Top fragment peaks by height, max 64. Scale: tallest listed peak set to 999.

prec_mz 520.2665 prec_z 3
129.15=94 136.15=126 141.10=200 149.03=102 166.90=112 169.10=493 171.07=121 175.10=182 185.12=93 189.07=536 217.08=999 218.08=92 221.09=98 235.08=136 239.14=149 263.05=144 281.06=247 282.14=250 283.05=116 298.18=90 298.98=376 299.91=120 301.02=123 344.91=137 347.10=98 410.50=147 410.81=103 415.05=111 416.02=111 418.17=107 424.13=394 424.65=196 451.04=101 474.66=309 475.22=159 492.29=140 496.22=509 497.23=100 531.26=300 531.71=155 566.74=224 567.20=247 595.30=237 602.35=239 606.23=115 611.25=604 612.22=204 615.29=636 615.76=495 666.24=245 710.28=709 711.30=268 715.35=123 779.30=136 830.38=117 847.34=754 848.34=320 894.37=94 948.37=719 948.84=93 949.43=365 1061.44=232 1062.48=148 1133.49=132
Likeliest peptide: SEIPAITHVDYSAR 99%
Modifications: none
Monoisotopic mass: 1557.7787 Da
Error: -0.7 ppm
Bond coverage: 9 of 13
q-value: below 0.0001
Neutral mass: 1557.778 Da
Residues whose order the peaks leave open: S1-E2, V9-D10, Y11-A13
Assigned peaks: 136.15 immonium Y | 175.10 y1 | 189.07 a2 | 217.08 b2 | 410.81 y11+++ | 424.13 y7++ | 474.66 y8++ or b9++ | 496.22 y4 | 497.23 y4 M+1 | 531.26 y9++ | 567.20 y10++ | 611.25 y5 or b6 | 615.29 y11++ | 710.28 y6 | 711.30 y6 M+1 | 847.34 y7 | 848.34 y7 M+1 | 948.37 y8 | 1061.44 y9 | 1062.48 y9 M+1

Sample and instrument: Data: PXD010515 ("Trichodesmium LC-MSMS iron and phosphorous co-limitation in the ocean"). Sampled organism(s): Trichodesmium erythraeum IMS101. Recorded for this sample: strain: IMS101. Proteolytic enzyme: trypsin. Measurements were performed with Orbitrap Fusion as the instrument. Expect fragment mass errors of up to 0.5 m/z.